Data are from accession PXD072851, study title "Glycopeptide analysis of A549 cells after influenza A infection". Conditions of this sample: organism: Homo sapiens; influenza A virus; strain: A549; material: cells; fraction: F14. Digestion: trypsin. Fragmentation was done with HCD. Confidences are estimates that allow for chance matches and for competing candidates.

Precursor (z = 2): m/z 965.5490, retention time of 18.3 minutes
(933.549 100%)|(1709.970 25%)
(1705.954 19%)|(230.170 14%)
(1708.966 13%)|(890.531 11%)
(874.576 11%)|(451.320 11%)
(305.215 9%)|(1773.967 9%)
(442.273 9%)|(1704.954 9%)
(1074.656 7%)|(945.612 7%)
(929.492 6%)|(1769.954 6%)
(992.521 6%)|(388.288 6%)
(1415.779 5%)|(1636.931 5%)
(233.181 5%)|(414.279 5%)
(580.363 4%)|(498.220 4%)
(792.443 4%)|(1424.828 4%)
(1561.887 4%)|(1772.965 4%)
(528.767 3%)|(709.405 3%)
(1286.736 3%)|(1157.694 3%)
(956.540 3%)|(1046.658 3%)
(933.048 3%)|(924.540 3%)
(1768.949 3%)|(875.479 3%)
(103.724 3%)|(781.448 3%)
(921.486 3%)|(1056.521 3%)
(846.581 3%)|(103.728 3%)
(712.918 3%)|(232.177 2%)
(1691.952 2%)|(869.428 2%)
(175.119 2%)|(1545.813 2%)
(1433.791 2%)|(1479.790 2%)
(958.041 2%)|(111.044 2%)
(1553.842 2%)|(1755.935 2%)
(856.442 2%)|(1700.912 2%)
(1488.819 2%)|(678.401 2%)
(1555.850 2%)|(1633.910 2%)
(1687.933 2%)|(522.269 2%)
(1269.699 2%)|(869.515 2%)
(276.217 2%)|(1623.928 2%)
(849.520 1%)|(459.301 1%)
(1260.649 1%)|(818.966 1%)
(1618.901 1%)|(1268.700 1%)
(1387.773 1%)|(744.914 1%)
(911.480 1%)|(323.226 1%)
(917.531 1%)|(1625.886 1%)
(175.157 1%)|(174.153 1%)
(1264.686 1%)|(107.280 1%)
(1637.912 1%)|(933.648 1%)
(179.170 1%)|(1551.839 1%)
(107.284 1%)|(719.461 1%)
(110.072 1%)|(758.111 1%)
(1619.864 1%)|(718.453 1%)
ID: (tmtpro)-HK(tmtpro)AEM(ox)EEK(tmtpro)
Conf.: secure
Other possibilities: none close
Mass error: +1.2 ppm
Intensity explained: 49%
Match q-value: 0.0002
Organism: Homo sapiens
Annotation: 933.549 prec-CH4SO++, 874.576 b2+, 451.320 y1+, 305.215 whole tag, 442.273 b1+, 1074.656 b4+, 945.612 b3+, 992.521 y6-CH4SO+, 1415.779 b7-CH4SO+, 414.279 a1+, 580.363 y2+, 792.443 y4-CH4SO+, 1424.828 y7-CH4SO+, 528.767 y6++, 709.405 y3+, 1286.736 b6-CH4SO+, 1157.694 b5-CH4SO+, 956.540 prec-H2O++, 1046.658 a4+, 921.486 y5-CH4SO+, 1056.521 y6+, 846.581 a2+, 712.918 y7-CH4SO++, 856.442 y4+, 1488.819 y7+, 744.914 y7++, 110.072 imm H